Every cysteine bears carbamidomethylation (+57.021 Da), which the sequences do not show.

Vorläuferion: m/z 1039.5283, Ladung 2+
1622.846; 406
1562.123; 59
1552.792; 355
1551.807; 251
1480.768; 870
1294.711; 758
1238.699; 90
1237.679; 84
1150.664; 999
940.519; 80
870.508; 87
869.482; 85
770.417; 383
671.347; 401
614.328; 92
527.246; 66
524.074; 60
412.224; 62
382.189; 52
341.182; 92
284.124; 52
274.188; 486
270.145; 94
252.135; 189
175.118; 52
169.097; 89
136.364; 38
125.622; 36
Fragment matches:
175.118	y1
274.188	y2
614.328	y6
671.347	y7
770.417	y8
869.482	y9
940.519	y10
1150.664	y12
1237.679	y13
1294.711	y14
1480.768	y16
1551.807	y17
1622.846	y18
284.124	b3
527.246	b6
169.097	internal PA
252.135	internal PAT-H2O
270.145	internal PAT
341.182	internal PATA
Best match: GEPATAAGEGSPLAVVGPAGDVR [confident]
Modified residues: none; Theoretical neutral mass: 2077.0440 Da; Error: -0.9 ppm; Bond coverage: 14 of 22; From protein: E3 ubiquitin-protein ligase (LOC113491887, A0A7E5V9D1); Protein's organism: Trichoplusia ni; Residues the ladder does not order: G1-P3, A4-T5, G8-E9, P12-L13, P18-D21

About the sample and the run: The study's record names Spodoptera frugiperda and Trichoplusia ni. The sample: strain: High Five; material: cells; extract: tryptic peptides, high pH reversed-phase prefractionated; method: MaxQuant Andromeda peak list, HCD FTMS. Digestion of the proteins employed trypsin. Charge deconvolution was applied to those fragments whose charge was readable.